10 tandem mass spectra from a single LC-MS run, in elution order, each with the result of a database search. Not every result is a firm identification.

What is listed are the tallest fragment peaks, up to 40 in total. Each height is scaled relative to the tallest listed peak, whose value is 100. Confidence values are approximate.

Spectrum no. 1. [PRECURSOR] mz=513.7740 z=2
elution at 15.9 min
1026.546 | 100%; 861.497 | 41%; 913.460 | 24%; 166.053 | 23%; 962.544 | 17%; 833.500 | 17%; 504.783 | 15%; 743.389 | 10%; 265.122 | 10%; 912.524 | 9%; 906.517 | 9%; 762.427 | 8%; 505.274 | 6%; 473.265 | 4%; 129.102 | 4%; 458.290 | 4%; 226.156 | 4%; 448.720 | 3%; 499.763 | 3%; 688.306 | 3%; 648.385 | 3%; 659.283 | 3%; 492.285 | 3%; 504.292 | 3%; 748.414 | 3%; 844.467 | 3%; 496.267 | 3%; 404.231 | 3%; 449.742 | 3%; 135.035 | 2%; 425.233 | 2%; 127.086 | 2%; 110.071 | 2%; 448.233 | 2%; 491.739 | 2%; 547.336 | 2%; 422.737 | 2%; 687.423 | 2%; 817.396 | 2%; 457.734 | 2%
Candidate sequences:
1) LPKHATNVM(+15.99) (confidence 95%)
Calculated monoisotopic mass: 1025.5328 Da; Intensity explained: 68%; Taxon: Homo sapiens; Order not shown by the fragments: P2-K3, H4-A5
Assignments:
1026.546 → p
861.497 → b8
913.460 → y8
166.053 → y1
833.500 → a8
265.122 → y2
762.427 → b7
458.290 → b4-18
448.720 → y8-17(2+)
688.306 → y6
648.385 → b6
844.467 → b8-17
110.071 → imm(H)
547.336 → b5
422.737 → b8-17(2+)

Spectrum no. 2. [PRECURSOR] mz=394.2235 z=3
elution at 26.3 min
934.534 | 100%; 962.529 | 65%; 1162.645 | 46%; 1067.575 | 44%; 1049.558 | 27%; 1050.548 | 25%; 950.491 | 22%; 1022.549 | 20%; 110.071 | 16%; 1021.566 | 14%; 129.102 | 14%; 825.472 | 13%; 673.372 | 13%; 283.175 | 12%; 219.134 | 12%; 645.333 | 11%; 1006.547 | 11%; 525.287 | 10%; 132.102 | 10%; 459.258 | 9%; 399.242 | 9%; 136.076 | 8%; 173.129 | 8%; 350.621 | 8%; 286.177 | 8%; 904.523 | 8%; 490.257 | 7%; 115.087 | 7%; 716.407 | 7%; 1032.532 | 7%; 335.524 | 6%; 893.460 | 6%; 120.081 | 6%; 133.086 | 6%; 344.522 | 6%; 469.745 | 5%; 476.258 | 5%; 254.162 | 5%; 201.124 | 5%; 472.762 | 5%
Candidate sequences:
1) RPSLRQSHSL (confidence 80%)
Assignments:
934.534 → a8
962.529 → b8
1049.558 → b9
110.071 → imm(H)
1021.566 → a9
825.472 → b7
219.134 → y2
1006.547 → y9-18
525.287 → b9(2+)
132.102 → y1
1032.532 → b9-17
254.162 → b2
201.124 → y2-18
472.762 → b8-18(2+)

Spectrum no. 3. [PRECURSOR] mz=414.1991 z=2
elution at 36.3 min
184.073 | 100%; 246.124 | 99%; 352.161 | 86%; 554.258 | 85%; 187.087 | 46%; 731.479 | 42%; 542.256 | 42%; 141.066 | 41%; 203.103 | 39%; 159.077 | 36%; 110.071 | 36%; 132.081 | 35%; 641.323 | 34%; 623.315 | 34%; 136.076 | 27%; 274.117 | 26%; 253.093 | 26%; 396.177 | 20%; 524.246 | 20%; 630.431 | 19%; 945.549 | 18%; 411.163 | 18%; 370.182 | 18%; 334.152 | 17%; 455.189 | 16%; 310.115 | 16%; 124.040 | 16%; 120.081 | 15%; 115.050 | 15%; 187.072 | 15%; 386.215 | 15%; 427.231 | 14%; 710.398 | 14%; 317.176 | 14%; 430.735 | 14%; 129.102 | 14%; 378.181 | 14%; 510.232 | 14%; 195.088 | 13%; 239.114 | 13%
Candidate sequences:
1) GEVDGHTI (confidence 80%)
Assignments:
542.256 → y5
159.077 → a2
110.071 → imm(H)
641.323 → y6
623.315 → y6-18
524.246 → y5-18
187.072 → b2
427.231 → y4

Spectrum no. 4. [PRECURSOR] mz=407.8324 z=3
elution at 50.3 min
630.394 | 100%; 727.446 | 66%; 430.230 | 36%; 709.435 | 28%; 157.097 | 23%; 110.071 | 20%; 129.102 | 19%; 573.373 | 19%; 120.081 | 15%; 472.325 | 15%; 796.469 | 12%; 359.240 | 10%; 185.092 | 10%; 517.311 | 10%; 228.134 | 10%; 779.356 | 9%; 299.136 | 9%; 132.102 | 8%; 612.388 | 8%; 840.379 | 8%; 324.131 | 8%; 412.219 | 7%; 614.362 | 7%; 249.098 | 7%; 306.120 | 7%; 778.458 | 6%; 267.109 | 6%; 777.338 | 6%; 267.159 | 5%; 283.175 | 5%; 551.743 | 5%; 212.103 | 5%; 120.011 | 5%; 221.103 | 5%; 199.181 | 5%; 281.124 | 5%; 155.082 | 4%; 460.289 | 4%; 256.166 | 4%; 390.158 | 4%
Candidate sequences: no reliable match

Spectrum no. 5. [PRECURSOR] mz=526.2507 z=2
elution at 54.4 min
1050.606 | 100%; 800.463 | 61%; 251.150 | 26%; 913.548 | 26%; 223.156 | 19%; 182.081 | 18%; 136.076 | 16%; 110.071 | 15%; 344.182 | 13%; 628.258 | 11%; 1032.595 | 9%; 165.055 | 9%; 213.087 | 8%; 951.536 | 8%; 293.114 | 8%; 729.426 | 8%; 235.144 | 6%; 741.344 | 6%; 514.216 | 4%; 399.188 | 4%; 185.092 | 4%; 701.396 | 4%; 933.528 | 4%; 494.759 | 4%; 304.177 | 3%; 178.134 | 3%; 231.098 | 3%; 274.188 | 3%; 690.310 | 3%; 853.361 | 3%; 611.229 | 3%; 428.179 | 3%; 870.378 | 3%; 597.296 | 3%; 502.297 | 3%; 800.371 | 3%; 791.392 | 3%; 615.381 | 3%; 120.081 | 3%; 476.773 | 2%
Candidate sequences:
1) TELPPGPEDP (confidence 40%)
2) YVTESQPDL (confidence 30%)
More than one peptide fits the precursor and some of the fragments.
Assignments under the best match:
344.182 → b3
213.087 → b2-18
514.216 → y5
231.098 → b2
690.310 → y7-18
Probable co-eluting peptide: PTAEDNLEY (2+, m/z 526.23): y1 182.081, b4 399.188, b6 628.258, b7 741.344, y7 853.361, b8 870.378

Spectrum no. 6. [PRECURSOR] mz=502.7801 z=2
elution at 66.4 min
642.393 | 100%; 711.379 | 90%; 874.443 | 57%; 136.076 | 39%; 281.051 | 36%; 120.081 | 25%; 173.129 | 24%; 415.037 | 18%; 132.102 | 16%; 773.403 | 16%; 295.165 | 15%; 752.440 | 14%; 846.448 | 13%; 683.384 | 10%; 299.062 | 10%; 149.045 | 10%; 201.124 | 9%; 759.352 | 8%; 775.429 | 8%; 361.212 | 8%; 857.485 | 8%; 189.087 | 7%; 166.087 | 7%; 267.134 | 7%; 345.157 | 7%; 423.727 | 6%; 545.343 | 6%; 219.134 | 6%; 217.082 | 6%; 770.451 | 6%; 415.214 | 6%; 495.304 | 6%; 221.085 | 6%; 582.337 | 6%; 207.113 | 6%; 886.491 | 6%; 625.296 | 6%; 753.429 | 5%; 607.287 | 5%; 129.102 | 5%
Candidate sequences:
1) FSQPGLRSL (confidence 99%)
Calculated monoisotopic mass: 1003.5451 Da; Intensity explained: 32%; Taxon: Homo sapiens; Order not shown by the fragments: G5-R7
Assignments:
642.393 → y6
120.081 → imm(F)
132.102 → y1
752.440 → y7-18
201.124 → y2-18
857.485 → y8
345.157 → b3-18
545.343 → y5
219.134 → y2
770.451 → y7
207.113 → a2
753.429 → y7-17

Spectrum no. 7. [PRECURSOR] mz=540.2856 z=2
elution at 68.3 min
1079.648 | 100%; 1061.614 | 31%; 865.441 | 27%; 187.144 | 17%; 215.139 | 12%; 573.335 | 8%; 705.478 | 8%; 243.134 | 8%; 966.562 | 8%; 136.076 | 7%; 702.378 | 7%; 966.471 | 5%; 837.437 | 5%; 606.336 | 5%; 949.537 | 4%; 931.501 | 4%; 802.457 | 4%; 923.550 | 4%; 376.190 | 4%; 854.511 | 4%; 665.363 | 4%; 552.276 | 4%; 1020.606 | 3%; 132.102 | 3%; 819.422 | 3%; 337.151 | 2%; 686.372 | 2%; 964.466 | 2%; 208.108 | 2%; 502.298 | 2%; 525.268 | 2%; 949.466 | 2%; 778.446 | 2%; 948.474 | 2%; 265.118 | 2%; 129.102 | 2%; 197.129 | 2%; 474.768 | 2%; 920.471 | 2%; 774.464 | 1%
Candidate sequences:
1) IEEDGKLYL (confidence 25%)
2) LEEDGKLYL (confidence 25%)
3) LEEDLKGYL (confidence 10%)
Assignments under the best match:
215.139 → a2
243.134 → b2
136.076 → imm(Y)
966.471 → y8
837.437 → y7
132.102 → y1
819.422 → y7-18
948.474 → b8
920.471 → a8

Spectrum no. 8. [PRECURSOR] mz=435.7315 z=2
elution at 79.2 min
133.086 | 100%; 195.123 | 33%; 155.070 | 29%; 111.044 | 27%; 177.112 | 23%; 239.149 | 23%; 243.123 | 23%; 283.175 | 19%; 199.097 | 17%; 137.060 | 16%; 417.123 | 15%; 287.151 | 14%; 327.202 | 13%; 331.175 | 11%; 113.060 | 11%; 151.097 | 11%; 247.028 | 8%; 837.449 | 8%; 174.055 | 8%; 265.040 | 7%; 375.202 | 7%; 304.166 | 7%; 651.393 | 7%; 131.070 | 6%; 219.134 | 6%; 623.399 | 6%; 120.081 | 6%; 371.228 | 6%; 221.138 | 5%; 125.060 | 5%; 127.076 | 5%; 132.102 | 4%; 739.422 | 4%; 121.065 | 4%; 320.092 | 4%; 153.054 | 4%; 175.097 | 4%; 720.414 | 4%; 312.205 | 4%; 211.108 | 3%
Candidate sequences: none found

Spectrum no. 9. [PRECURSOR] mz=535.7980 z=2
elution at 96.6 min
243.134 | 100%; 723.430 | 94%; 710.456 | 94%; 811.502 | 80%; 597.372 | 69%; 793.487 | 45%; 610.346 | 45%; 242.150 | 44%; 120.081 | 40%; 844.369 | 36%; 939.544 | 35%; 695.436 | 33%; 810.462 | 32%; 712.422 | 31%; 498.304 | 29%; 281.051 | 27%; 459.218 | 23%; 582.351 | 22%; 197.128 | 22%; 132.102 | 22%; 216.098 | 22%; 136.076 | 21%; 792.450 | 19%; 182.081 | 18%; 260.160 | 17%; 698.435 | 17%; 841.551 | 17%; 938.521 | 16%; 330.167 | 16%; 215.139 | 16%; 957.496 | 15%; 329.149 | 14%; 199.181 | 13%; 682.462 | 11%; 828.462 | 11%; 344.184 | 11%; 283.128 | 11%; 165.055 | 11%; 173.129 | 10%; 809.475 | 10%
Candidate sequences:
1) IEEFVIHAL (confidence 45%)
Assignments:
243.134 → b2
120.081 → imm(F)
810.462 → y7-18
132.102 → y1
215.139 → a2
957.496 → y8
828.462 → y7
344.184 → a3

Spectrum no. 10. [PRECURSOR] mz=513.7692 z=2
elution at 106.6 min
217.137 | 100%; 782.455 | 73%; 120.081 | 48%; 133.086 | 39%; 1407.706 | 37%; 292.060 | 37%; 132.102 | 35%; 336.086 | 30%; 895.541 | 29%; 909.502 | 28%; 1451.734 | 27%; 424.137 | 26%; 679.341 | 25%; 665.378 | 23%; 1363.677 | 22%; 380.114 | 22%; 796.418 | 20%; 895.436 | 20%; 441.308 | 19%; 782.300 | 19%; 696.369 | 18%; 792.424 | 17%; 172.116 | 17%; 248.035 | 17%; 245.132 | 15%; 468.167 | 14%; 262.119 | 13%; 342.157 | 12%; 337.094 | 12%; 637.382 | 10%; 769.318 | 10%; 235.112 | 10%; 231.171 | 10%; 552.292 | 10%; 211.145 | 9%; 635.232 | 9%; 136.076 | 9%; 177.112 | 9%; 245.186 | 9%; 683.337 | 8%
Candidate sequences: none found
Seems to contain ions of: MLFGHPLLV (2+, m/z 513.79): y2 231.171, b2 245.132, y4 441.308, b6 683.337, y7 782.455, b7 796.418, y8 895.541, b8 909.502

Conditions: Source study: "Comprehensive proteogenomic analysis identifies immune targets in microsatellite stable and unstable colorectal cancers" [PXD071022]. The biological material was derived from Homo sapiens. The sample: material: primary tumor tissue (colon); clinical group: colorectal adenocarcinoma; extract: HLA class I peptides (W6/32 immunoprecipitation). Was there a digestion step? No, the peptides were measured without protease treatment. Instrument = Orbitrap Ascend.